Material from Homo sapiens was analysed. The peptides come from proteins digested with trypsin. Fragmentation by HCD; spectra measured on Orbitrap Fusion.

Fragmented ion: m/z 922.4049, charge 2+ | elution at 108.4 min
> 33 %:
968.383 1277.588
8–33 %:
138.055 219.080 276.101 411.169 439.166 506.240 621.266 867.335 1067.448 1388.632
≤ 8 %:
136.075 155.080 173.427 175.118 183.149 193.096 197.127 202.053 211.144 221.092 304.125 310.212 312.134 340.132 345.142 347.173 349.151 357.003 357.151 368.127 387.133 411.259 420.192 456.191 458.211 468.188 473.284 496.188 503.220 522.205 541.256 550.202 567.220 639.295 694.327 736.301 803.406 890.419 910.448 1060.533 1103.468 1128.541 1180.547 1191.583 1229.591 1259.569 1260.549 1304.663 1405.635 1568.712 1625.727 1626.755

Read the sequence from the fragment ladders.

A precursor at m/z 922.4049 with charge 2+ means a neutral mass of 1842.795 Da.

y series from the C-terminal end, starting value H2O + H+ (19.018):
y1 175.118: +156.100 = R
y(n) 506.240: +331.122 = a gap of unknown composition
y(n) 621.266: +115.026 = D
y(n) 736.301: +115.035 = D
y(n) 867.335: +131.034 = M
y(n) 968.383: +101.048 = T
y(n) 1067.448: +99.065 = V
y(n) 1180.547: +113.099 = L/I
y(n) 1277.588: +97.041 = P
y(n) 1405.635: +128.047 = Q
y(n) 1568.712: +163.077 = Y
y(n) 1625.727: +57.015 = G
The gap from the last y ion to the whole peptide (MH+) is 218.08, which corresponds to a gap (could be A + M(+15.99), or M + S, in either order)

b ladder as read from the N-terminus, with a proton (1.007) as the base:
b2 219.080: +218.073 = a gap (could be A + M(+15.99), or M + S, in either order)
b3 276.101: +57.021 = G
b4 439.166: +163.065 = Y
b5 567.220: +128.054 = Q

Result: (218.073 Da)GYQPLVTMDD(331.122 Da)R, incomplete where a mass is shown. Any L could be I.

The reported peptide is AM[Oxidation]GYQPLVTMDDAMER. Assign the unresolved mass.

Gap 218.073 -> AM[Oxidation] (218.073)
Gap 331.122 -> AME (331.120)
Peptide mass: 1842.795 Da (calculated).

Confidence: secure, 99%
Assigned peaks: 175.118 [y1]; 506.240 [y4]; 621.266 [y5]; 736.301 [y6]; 867.335 [y7]; 968.383 [y8]; 1067.448 [y9]; 1180.547 [y10]; 1277.588 [y11]; 639.295 [y11++]; 1405.635 [y12]; 1568.712 [y13]; 1625.727 [y14]; 219.080 [b2]; 276.101 [b3]; 439.166 [b4]; 567.220 [b5]; 1259.569 [y11-H2O]; 1260.549 [y11-NH3]; 1388.632 [y12-NH3]; 694.327 [y12-H2O++]; 155.080 [b2-CH4SO]; 550.202 [b5-NH3]; 411.169 [a4]; 183.149 [PL-CO internal]; 193.096 [GY-CO internal]; 211.144 [PL internal]; 221.092 [GY internal]; 310.212 [PLV internal]; 349.151 [GYQ internal]; 368.127 [M[Oxidation]GY internal]; 411.259 [PLVT internal]; 496.188 [M[Oxidation]GYQ internal]; 136.075 [Y immonium]